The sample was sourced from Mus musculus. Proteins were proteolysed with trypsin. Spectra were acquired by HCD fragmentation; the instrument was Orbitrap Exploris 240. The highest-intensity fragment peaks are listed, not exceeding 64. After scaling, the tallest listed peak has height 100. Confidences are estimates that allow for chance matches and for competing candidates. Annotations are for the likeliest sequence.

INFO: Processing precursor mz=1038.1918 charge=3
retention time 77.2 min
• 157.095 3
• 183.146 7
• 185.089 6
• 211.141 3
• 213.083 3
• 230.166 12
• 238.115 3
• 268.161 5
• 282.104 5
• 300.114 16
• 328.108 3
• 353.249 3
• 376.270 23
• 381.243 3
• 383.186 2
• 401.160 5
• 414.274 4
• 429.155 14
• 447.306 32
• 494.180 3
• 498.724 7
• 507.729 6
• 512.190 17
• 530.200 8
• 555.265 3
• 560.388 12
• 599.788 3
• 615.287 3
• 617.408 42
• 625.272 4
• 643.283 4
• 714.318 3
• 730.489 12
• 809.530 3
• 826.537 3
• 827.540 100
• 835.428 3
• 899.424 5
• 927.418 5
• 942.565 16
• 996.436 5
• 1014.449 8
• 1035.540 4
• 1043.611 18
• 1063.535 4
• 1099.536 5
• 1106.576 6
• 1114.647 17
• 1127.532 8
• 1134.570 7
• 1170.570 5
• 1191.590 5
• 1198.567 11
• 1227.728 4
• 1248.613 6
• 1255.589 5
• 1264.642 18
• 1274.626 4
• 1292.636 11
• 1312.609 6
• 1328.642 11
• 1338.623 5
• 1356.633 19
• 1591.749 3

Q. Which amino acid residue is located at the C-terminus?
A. Lysine, i.e. K.

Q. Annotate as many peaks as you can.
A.
m/z 827.54: y6
m/z 617.41: y4
m/z 447.31: y2
m/z 376.27: y1
m/z 1356.63: b14
m/z 1043.61: y8
m/z 1114.65: y9
m/z 942.57: y7
m/z 300.11: int PSD
m/z 429.16: int PSDE
m/z 560.39: y3
m/z 730.49: y5
m/z 230.17: whole tag
m/z 1328.64: a14
m/z 1198.57: b12
m/z 1292.64: b14-CH4SO
m/z 530.20: int PSDET
m/z 1127.53: b11
m/z 1014.45: b10
m/z 498.72: b10-H2O++
m/z 1134.57: b12-CH4SO
m/z 183.15: int PL-CO
m/z 507.73: b10++
m/z 185.09: int PS
m/z 927.42: b9
m/z 401.16: int TPSD
m/z 268.16: int PLG
m/z 1255.59: b13
m/z 1170.57: a12
m/z 1338.62: b14-H2O
m/z 1191.59: b13-CH4SO
m/z 899.42: a9
m/z 1099.54: a11
m/z 282.10: int PSD-H2O
m/z 996.44: b10-H2O
m/z 414.27: y6++
m/z 1063.54: b11-CH4SO
m/z 1227.73: y10
m/z 643.28: int PSDETL
m/z 555.27: b11-H2O++
m/z 211.14: int PL
m/z 599.79: b12++
m/z 213.08: int DP
m/z 1591.75: b17-CH4SO
m/z 157.10: int PS-CO
m/z 238.12: b3-CH4SO
m/z 381.24: int PLGL
m/z 383.19: int DPLG

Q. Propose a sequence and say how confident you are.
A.
1) M[Oxidation]GPPGRESVSLAGTPSDETLATDPLGLAK[TMT6plex]	0.90
2) MGPP[Oxidation]GRESVSLAGTPSDETLATDPLGLAK[TMT6plex]	0.05
The fragments leave the site open.